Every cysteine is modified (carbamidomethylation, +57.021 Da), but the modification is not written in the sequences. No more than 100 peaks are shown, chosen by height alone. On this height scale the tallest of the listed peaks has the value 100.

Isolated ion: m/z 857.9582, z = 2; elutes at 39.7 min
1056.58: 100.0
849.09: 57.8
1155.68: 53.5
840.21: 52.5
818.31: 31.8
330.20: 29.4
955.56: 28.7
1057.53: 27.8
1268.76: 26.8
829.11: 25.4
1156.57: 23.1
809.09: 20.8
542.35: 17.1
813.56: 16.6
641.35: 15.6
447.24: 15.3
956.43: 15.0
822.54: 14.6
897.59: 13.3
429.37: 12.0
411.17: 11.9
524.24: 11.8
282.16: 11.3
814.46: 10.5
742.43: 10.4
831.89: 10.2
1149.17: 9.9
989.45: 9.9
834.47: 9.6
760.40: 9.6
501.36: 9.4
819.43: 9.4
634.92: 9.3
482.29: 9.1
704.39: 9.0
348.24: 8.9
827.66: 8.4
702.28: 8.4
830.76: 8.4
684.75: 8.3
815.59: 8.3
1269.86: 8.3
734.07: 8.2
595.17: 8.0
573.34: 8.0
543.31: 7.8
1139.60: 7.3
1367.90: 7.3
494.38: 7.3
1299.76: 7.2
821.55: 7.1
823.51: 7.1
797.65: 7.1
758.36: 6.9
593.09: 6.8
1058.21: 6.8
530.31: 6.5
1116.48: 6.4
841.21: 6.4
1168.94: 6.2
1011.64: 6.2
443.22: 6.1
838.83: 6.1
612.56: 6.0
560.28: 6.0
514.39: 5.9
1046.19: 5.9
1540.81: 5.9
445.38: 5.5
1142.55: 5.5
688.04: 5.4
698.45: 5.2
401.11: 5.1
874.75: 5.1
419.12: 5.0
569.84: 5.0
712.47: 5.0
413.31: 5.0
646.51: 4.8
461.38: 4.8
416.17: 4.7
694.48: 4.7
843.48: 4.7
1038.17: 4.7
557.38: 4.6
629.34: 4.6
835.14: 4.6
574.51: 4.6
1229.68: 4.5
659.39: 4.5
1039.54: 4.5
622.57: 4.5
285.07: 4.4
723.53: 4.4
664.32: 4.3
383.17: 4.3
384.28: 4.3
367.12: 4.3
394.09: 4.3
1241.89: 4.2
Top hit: FTVVIVTHNMQQAAR
Confidence: 99%
Close rivals: -
Modifications: none; Formula: C75H123N23O21S; Calculated monoisotopic mass: 1713.8985 Da; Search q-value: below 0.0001; Protein match: Phosphate ABC transporter ATP-binding protein (pstB, U1GF00); Position in protein: 198-212; Taxon: Cutibacterium granulosum
Annotation:
ion	m/z
y4	445.38
y5	573.34
y6	704.39
y7	818.31
y8	955.56
y9	1056.58
y10	1155.68
y11	1268.76
y11^2	634.92
y12	1367.90
y12^2	684.75
y13^2	734.07
b3	348.24
b4	447.24
b5	560.28
b6	659.39
b7	760.40
b8	897.59
b9	1011.64
b10	1142.55
b14	1540.81
y9-NH3	1039.54
b3-H2O	330.20
b4-H2O	429.37
b5-H2O	542.35
b7-H2O	742.43
precursor-H2O^2	849.09
b5-H2O 13C	543.31
y7 13C	819.43
y8 13C	956.43
y9 13C	1057.53
y10 13C	1156.57
y11 13C	1269.86

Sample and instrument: The analysed material came from Cutibacterium granulosum DSM 20700. Digestion: trypsin. Fragmentation was carried out by CID, with Orbitrap Fusion Lumos as the instrument. The fragment scans are low resolution (about ±0.5 m/z).